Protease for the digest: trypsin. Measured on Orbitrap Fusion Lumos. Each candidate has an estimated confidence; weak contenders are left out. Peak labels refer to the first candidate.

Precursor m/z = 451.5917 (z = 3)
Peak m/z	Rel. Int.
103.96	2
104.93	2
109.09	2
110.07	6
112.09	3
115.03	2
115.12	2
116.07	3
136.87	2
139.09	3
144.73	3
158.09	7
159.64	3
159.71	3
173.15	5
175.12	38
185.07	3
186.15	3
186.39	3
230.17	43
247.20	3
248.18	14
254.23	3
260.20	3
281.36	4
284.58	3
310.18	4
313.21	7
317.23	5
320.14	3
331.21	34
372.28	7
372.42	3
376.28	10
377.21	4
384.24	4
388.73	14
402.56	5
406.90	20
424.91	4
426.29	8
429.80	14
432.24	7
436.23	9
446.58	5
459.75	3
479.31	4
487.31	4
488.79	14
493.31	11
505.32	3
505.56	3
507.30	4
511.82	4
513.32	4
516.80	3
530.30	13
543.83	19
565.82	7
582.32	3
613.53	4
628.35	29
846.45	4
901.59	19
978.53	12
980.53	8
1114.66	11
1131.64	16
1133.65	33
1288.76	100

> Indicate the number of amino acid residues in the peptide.
It has 7 residues.

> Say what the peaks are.
| m/z | ion |
|---|---|
| 112.09 | imm. R-NH3 |
| 158.09 | y1-NH3 |
| 175.12 | y1 |
| 230.17 | intact tag |
| 331.21 | y3++ |
| 377.21 | b1 |
| 388.73 | y4++ |
| 426.29 | b2-CH4SO |
| 432.24 | y5++ |
| 488.79 | y6++ |
| 513.32 | b3-CH4SO |
| 516.80 | b5-NH3++ |
| 628.35 | b4-CH4SO |
| 846.45 | y5-NH3 |
| 1114.66 | b6-CH4SO |

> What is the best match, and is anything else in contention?
[+229.1629]-M[+15.9949]LSDK[+229.1629]ER (98%)

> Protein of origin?
Lamin B1 (LMNB1, A0A8C0PAU8), residues 338 to 344.

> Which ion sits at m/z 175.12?
m/z: 175.12 | Ion: y1 | Description: the last residue (R), charge 1+

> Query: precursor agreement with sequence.
Theoretical m/z 451.5918; mass error -0.2 ppm.

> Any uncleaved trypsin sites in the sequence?
Yes; the enzyme missed 1, after K5.